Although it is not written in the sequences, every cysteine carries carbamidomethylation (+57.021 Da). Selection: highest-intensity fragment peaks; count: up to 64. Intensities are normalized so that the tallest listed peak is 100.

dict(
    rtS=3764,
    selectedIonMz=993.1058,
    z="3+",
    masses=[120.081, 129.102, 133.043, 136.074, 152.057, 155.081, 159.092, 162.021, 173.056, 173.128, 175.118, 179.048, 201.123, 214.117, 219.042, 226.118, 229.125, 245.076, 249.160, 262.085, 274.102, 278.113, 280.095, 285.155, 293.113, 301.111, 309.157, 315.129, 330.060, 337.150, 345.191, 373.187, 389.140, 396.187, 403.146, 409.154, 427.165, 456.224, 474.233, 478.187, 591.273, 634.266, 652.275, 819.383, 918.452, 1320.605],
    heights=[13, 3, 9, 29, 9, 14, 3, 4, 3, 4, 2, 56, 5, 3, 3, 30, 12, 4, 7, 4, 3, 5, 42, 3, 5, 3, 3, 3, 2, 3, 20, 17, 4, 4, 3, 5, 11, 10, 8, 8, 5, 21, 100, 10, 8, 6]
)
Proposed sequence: IYEGQVEVTGDEYNVESIDGQPGAFTC
How sure: probable, 90%
PTMs: only the fixed ones
Calculated monoisotopic mass: 2976.2971 Da
Precursor mass error: -0.5 ppm
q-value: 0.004
Measured neutral mass: 2976.296 Da
Residues the ladder does not order: I1-Q5, V6-E7, T9-E12, Y13-Q21, P22-A24
Fragment assignments:
ion	m/z
y1	179.048
y2	280.095
y3	427.165
y6	652.275
b5	591.273
b7	819.383
b8	918.452
b12	1320.605
y2-H2O	262.085
y3-H2O	409.154
y6-H2O	634.266
a2	249.160
PG internal	155.081
GD internal	173.056
VT-CO internal	173.128
VT internal	201.123
NV internal	214.117
QP internal	226.118
DE internal	245.076
TGD internal	274.102
YN internal	278.113
GQV internal	285.155
YE internal	293.113
DGQ internal	301.111
EGQ internal	315.129
PGAF internal	373.187
TGDE internal	403.146
PGAFT internal	474.233
F immonium	120.081
C(cam) immonium	133.043
Y immonium	136.074

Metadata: organism=Homo sapiens. Experimental condition: material: cancer cell line. Digestion of the proteins employed trypsin. Acquisition instrument: Q Exactive Plus.